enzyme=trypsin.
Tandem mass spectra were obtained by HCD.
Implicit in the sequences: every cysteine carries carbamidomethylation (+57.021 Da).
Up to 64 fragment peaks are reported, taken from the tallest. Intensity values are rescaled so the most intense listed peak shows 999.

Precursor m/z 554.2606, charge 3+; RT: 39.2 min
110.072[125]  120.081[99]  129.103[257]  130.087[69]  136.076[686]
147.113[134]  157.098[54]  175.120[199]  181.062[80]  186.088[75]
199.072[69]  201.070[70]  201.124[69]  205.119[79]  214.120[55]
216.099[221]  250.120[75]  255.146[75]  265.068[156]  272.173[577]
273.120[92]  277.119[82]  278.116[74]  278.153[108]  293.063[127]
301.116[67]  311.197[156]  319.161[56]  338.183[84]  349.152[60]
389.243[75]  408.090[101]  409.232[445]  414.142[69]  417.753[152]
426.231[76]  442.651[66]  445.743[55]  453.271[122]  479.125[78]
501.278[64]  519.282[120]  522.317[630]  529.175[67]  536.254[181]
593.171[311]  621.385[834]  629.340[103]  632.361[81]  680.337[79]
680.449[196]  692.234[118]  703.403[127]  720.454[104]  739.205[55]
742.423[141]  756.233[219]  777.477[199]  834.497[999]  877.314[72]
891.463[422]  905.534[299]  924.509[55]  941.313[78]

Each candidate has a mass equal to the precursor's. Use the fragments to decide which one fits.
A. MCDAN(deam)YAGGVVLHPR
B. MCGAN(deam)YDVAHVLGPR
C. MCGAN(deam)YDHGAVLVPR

MCDAN(deam)YAGGVVLHPR, candidate A.

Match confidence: almost certain
Annotation: y1 +R at 175.120, y2 +P at 272.173, y3 +H at 409.232, y3(2+) at 205.119, y4 +L at 522.317, y5 +V at 621.385, y5(2+) at 311.197, y6 +V at 720.454, y7 +G at 777.477, y7(2+) at 389.243, y8 +G at 834.497, y8(2+) at 417.753, y9 +A at 905.534, y9(2+) at 453.271, b5 at 593.171, b6 +Y at 756.233, b9 +AGG at 941.313, y2-NH3 at 255.146, b6-NH3 at 739.205, internal GV-CO at 129.103, internal GV at 157.098, internal AGG at 186.088, internal GGV at 214.120, internal YAGG at 349.152, imm. H at 110.072, imm. Y at 136.076